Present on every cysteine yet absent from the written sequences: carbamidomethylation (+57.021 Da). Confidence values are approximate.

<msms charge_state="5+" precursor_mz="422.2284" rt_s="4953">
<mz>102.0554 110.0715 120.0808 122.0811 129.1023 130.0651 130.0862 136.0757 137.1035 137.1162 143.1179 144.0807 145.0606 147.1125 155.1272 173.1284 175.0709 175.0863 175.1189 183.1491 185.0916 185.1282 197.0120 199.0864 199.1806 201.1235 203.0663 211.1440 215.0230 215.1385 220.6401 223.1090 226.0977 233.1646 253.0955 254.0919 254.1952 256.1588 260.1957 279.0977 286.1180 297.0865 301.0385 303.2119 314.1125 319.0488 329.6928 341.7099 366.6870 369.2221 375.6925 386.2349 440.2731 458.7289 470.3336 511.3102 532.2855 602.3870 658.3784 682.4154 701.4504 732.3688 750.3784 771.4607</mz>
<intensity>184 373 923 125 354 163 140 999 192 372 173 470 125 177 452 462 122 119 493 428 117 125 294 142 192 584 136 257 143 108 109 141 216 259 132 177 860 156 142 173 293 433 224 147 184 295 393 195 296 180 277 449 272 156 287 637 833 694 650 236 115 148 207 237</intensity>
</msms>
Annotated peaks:
  175.1189 y1
  303.2119 y2
  440.2731 y3
  220.6401 y3^2
  511.3102 y4
  256.1588 y4^2
  658.3784 y5
  329.6928 y5^2
  771.4607 y6
  386.2349 y6^2
  211.1440 b2
  750.3784 b7
  375.6925 b7^2
  732.3688 b7-H2O
  366.6870 b7-H2O^2
  458.7289 b9-H2O^2
  183.1491 a2
  110.0715 Imm-H
  120.0808 Imm-F
Possible sequences:
1) PLVDHTSPSSDSLLFAHKR - probable, 90%
Formula: C93H147N27O29 | Taxon: Homo sapiens

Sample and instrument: Sample origin: Homo sapiens. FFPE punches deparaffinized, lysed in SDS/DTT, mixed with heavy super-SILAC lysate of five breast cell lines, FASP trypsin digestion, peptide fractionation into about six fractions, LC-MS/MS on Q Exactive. The sample: material: breast tumour tissue (FFPE) spiked with super-SILAC mix. For these spectra the fragmentation method was HCD.